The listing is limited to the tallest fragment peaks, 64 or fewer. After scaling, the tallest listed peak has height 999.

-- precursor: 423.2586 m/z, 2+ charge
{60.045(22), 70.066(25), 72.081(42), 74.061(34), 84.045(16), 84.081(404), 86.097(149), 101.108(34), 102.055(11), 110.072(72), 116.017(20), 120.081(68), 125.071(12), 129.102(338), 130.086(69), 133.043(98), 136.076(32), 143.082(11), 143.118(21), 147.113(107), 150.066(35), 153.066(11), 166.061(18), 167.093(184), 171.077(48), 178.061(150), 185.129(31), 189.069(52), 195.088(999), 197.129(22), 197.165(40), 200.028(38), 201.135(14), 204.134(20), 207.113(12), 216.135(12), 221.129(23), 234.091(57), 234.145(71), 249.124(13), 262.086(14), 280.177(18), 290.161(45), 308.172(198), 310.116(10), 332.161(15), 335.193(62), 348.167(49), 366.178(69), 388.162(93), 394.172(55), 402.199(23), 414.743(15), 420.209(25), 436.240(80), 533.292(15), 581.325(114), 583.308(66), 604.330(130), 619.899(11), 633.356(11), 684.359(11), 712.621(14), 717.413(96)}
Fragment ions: 147.113 -> y1+, 204.134 -> y2+, 420.209 -> y4+, 533.292 -> y5+, 604.330 -> y6+, 717.413 -> y7+, 129.102 -> y1-H2O+, 130.086 -> y1-NH3+, 402.199 -> y4-H2O+, 101.108 -> a1+, 414.743 -> precursor-NH3++, 60.045 -> imm(S), 84.045 -> imm(E-H2O), 84.081 -> imm(K-NH3), 86.097 -> imm(L/I), 102.055 -> imm(E)
Matches:
#1 KLALESGK (prob. 90%)
Formula: C37H68N10O12 | Calculated monoisotopic mass: 844.5018 Da | Precursor error: +1.0 ppm | Backbone bonds with an ion: 6 of 7 | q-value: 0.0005
Probably mixed in: C[+57.0215]TFTTSK (2+, m/z 422.70): 234.145 -> y2+, 262.086 -> b2+, 335.193 -> y3+, 436.240 -> y4+, 583.308 -> y5+, 684.359 -> y6+

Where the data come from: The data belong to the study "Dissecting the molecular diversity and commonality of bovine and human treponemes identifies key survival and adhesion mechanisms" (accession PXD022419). Sample details: organism: Treponema phagedenis; material: cell pellet. Digestion enzyme: trypsin. The instrument used was Q Exactive.